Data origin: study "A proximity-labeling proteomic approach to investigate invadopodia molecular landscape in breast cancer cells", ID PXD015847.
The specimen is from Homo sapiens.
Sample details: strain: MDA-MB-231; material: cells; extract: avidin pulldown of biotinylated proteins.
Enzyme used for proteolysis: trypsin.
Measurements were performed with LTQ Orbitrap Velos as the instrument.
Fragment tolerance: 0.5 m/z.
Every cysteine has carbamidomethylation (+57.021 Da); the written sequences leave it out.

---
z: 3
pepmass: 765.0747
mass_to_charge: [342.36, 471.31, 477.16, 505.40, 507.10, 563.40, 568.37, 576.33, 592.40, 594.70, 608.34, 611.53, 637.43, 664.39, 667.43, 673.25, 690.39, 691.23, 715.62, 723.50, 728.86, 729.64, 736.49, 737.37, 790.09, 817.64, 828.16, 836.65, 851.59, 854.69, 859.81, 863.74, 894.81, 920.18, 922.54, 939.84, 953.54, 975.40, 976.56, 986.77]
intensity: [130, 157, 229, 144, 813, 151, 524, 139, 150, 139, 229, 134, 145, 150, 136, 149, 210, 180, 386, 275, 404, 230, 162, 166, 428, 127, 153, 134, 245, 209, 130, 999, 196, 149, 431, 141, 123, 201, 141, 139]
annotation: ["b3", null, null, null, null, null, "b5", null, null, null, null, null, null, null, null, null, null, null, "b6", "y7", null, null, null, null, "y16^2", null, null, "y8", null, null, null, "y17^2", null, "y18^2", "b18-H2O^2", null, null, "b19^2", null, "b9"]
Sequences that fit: {"[Acetyl]-LGELLFPSSLAGETLGSFSGLR": 0.40, "other": 0.60}
Neutral mass: 2292.202 Da